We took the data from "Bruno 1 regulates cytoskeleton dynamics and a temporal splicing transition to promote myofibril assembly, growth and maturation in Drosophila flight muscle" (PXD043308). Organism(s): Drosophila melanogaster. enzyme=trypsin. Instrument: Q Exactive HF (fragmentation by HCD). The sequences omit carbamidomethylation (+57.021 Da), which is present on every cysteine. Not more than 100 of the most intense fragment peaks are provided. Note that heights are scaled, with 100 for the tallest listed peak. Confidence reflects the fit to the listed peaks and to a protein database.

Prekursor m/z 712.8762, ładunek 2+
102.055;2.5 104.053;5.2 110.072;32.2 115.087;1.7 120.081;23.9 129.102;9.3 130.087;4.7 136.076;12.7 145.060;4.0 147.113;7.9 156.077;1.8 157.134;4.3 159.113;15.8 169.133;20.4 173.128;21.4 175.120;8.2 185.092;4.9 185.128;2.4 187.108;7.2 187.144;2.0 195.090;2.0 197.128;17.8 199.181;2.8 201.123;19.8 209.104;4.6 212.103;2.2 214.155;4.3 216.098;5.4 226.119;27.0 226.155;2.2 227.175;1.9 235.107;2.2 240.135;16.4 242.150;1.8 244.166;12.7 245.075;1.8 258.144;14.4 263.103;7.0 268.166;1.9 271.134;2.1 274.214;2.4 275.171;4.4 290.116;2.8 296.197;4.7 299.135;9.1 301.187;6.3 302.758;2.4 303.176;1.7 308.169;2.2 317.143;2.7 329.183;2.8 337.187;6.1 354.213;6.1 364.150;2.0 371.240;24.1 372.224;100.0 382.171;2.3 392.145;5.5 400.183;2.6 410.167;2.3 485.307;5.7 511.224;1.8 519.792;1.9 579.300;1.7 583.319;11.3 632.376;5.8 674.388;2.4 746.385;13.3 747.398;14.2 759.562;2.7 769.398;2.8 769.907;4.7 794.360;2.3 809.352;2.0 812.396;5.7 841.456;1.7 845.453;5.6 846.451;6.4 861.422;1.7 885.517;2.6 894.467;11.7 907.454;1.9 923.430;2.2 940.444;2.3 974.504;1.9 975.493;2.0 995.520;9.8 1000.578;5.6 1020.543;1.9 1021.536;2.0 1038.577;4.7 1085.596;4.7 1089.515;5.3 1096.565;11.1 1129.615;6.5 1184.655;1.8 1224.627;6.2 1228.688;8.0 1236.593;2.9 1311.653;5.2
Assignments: 147.113 y1+ | 275.171 y2+ | 372.224 y3+ | 485.307 y4+ | 632.376 y5+ | 747.398 y6+ | 894.467 y7+ | 995.520 y8+ | 1096.565 y9+ | 1224.627 y11+ | 1311.653 y12+ | 201.123 b2+ | 258.144 b3+ | 329.183 b4+ | 940.444 b9+ | 129.102 y1-H2O+ | 130.087 y1-NH3+ | 354.213 y3-H2O+ | 240.135 b3-H2O+ | 173.128 a2+ | 301.187 a4+ | 216.098 int(SGA) | 317.143 int(SGAT) | 364.150 int(TFD) | 120.081 Imm-F
Best match: ISGATTFDFIPQK (0.99)
PTMs: none
Molecular formula: C66H101N15O20
Monoisotopic mass: 1423.7347 Da
Share of listed intensity explained: 44%
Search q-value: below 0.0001
Protein: Calcium/calmodulin-dependent protein kinase type II alpha chain (CaMKII, Q00168)
Observed mass: 1423.738 Da
Another precursor seems to contribute: SVFDEVYPDPVR [z=2] - 175.120 y1+ | 187.108 b2+ | 371.240 y3+ | 583.319 y5+ | 746.385 y6+ | 845.453 y7+ | 1089.515 y9+ | 1236.593 y10+